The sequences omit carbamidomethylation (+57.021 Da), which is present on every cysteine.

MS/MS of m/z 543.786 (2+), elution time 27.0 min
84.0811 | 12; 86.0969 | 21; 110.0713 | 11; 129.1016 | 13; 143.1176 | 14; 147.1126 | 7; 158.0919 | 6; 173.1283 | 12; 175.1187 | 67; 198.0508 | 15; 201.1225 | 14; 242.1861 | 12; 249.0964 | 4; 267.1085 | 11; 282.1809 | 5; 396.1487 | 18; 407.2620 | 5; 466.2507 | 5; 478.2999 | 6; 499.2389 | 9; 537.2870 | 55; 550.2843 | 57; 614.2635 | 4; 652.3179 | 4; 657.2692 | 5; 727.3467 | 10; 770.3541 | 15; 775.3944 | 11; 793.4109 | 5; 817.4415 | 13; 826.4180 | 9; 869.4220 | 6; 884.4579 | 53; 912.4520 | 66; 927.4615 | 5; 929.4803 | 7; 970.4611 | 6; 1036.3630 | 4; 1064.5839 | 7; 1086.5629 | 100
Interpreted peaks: {"y1 +R": 175.1187, "y4 +PGH": 466.2507, "y5 +A": 537.2870, "b2 +VT": 201.1225, "b5 +VID[Cation:Na]": 550.2843, "b8 +APG": 775.3944, "b9 +H": 912.4520, "y1-17": 158.0919, "y6-17": 657.2692, "y7-17": 770.3541, "y8-17": 869.4220, "y9-17": 970.4611, "b3-18": 282.1809, "a2": 173.1283, "a9": 884.4579, "p": 1086.5629, "imm(L/I)": 86.0969, "imm(H)": 110.0713}
Top hit: VTVIDAPGHR and a sodium ion in place of a proton (+21.982 Da), position not fixed by the fragments (90%)

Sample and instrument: This one is from Schistosoma mansoni. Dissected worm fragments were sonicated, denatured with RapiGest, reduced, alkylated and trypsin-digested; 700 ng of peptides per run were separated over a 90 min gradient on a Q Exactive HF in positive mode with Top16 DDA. The protease here was trypsin. Measured on Q Exactive HF.